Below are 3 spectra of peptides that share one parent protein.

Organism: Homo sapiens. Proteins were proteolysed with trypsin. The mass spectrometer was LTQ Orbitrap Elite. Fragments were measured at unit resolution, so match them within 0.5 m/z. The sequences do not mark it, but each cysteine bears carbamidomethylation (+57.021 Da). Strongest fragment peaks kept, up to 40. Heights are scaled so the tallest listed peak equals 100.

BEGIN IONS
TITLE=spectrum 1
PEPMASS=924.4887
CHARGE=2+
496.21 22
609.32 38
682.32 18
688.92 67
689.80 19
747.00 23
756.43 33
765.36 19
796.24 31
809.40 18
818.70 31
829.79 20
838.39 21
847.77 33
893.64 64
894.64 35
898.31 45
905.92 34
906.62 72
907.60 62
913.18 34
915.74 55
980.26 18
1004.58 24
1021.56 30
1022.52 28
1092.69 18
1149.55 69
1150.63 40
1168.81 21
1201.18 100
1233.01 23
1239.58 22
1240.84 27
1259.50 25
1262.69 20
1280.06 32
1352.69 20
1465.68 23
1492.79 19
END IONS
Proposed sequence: GSLVDNIQQHFLLSDR[+6.0201] (99%)
Interpreted peaks:
496.21	y4
609.32	y5
682.32	b7-NH3
688.92	y11^2
756.43	y6
796.24	y13^2
809.40	b8-H2O
893.64	y7
894.64	y7 iso1
915.74	prec-H2O^2
1004.58	y8-NH3
1021.56	y8
1149.55	y9
1150.63	y9 iso1
1239.58	b11
1262.69	y10
1352.69	b12
1465.68	b13

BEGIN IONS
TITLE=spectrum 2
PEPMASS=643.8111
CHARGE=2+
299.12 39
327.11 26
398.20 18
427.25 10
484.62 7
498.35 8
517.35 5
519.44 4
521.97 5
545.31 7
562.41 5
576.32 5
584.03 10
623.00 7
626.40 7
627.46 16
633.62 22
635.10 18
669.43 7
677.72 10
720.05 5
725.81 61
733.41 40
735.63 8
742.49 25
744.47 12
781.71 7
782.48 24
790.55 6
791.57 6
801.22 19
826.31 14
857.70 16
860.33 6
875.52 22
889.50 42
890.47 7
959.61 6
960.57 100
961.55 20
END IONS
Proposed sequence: YYAFDEAFVR[+6.0201] (99%)
Interpreted peaks:
299.12	a2
327.11	b2
398.20	b3
427.25	y3
498.35	y4
517.35	a4
545.31	b4
562.41	y9^2
627.46	y5
635.10	prec-H2O^2
742.49	y6
860.33	b7
889.50	y7
890.47	y7 iso1
960.57	y8
961.55	y8 iso1

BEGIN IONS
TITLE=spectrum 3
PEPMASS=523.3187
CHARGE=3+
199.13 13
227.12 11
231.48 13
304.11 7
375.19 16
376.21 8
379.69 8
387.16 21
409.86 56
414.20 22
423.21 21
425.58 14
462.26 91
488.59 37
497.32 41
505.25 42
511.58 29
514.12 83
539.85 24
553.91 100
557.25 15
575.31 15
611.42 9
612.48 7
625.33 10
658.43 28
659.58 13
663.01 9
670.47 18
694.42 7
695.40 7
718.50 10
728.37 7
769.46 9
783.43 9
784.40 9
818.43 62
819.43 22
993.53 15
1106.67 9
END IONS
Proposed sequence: LLHQLIFQIPPSR[+6.0201] (99%)
Interpreted peaks:
199.13	a2
227.12	b2
425.58	y7^2
462.26	y4
497.32	b8^2
553.91	b9^2
557.25	y5-H2O
575.31	y5
694.42	b12^2
718.50	b6
728.37	y12^2
993.53	b8
1106.67	b9

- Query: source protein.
  Acidic fibroblast growth factor intracellular-binding protein (FIBP, O43427).

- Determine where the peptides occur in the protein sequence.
  LLHQLIFQIPPSR (76-88), YYAFDEAFVR (96-105), GSLVDNIQQHFLLSDR (153-168).

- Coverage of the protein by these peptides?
  Coverage 11% (39/364 residues).